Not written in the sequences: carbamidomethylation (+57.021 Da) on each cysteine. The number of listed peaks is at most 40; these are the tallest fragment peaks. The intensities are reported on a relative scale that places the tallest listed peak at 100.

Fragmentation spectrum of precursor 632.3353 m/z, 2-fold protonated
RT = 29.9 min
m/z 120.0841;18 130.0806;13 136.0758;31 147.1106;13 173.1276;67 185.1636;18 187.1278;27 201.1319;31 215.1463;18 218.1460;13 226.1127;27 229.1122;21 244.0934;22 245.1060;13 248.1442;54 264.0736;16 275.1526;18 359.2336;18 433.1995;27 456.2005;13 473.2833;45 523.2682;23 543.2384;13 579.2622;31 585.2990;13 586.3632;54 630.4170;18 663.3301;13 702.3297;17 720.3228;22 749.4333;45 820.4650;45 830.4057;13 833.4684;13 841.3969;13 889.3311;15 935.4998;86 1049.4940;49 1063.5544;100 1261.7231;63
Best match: SIQDAYINAIR (0.99)
Theoretical neutral mass: 1262.6619 Da | Precursor mass error: -4.6 ppm | Matched intensity: 46% | Order not shown by the fragments: S1-I2, A9-R11
Peak labels:
ion	m/z
y9	1063.5544
y8	935.4998
a2	173.1276
y5	586.3632
y4	473.2833
y6	749.4333
y7	820.4650
immonium Y	136.0758
y9-H2O^2	523.2682
internal QD	244.0934
y3	359.2336

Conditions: The sample under study is from Cucumis melo var. momordica. Conditions of this sample: material: phloem sap extracellular vesicles. Digest: trypsin. Instrument | TripleTOF 5600.